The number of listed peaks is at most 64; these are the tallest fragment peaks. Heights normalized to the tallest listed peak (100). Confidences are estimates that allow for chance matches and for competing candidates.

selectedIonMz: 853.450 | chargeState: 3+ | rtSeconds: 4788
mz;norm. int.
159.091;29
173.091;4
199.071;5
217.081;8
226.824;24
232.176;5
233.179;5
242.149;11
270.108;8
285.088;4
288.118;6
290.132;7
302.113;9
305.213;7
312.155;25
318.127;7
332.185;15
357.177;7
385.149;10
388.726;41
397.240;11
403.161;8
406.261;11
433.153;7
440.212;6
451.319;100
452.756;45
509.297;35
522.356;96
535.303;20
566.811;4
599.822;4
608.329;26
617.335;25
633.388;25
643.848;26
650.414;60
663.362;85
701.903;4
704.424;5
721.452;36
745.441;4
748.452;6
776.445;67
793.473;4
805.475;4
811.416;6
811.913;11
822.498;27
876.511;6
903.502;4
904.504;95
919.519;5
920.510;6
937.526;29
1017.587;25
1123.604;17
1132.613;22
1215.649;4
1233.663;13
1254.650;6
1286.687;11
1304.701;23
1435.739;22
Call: [+304.2071]-TEQLQLDTAMWDTAQAK[+304.2071], probability 99%
Mods: a TMTpro tag on the N-terminus and a TMTpro tag on K17
Theoretical neutral mass: 2557.3343 Da
Backbone bonds with an ion: 16 of 16
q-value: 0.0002
Peak labels: 159.091 imm. W; 173.091 internal-TA; 199.071 internal-DT-H2O; 217.081 internal-DT; 242.149 internal-QL; 270.108 internal-DTA-H2O; 288.118 internal-DTA; 290.132 internal-MW-CO; 302.113 internal-WD; 305.213 tag ion; 318.127 internal-MW; 357.177 internal-QLD; 385.149 internal-WDT-H2O; 403.161 internal-WDT; 406.261 b(1); 433.153 internal-MWD; 451.319 y(1); 522.356 y(2); 535.303 b(2); 633.388 y(3)-NH3; 650.414 y(3); 663.362 b(3); 704.424 y(4)-NH3; 721.452 y(4); 748.452 a(4); 776.445 b(4); 805.475 y(5)-NH3; 822.498 y(5); 876.511 a(5); 904.504 b(5); 919.519 y(6)-H2O; 937.526 y(6); 1017.587 b(6); 1123.604 y(7); 1132.613 b(7); 1215.649 b(8)-H2O; 1233.663 b(8); 1254.650 y(8); 1286.687 b(9)-H2O; 1304.701 b(9); 1435.739 b(10)

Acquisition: Protein digestion was performed with trypsin. Data acquired on Orbitrap Fusion Lumos.